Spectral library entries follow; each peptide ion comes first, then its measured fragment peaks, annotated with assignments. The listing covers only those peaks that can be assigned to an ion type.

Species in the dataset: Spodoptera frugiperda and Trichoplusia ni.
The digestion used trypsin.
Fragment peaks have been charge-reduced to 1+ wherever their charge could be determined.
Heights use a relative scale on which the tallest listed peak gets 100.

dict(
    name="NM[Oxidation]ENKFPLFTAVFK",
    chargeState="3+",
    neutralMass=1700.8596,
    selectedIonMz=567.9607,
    peak_list=[(120.08, 62, "Imm-F"), (129.10, 7, "y1-H2O"), (147.11, 12, "y1"), (183.15, 29, "int PL-CO"), (211.14, 34, "int PL"), (262.09, 8, "b2"), (276.17, 5, "y2-H2O"), (294.18, 28, "y2"), (461.78, 11, "y8 2+"), (464.29, 9, "y4"), (565.34, 32, "y5"), (712.41, 100, "y6"), (780.34, 23, "b6"), (825.48, 43, "y7"), (922.54, 82, "y8"), (990.47, 6, "b8")]
)
Conf.: firm, 99%

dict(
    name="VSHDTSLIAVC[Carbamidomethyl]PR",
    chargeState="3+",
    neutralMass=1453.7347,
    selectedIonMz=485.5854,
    peak_list=[(175.12, 17, "y1"), (255.14, 7, "y2-NH3"), (272.17, 14, "y2"), (432.20, 27, "y3"), (531.27, 47, "y4"), (602.31, 100, "y5"), (609.26, 22, "b6-H2O"), (627.27, 6, "b6"), (712.36, 5, "a7"), (715.39, 13, "y6"), (722.35, 28, "b7-H2O"), (740.36, 25, "b7")]
)
Conf.: firm, 99%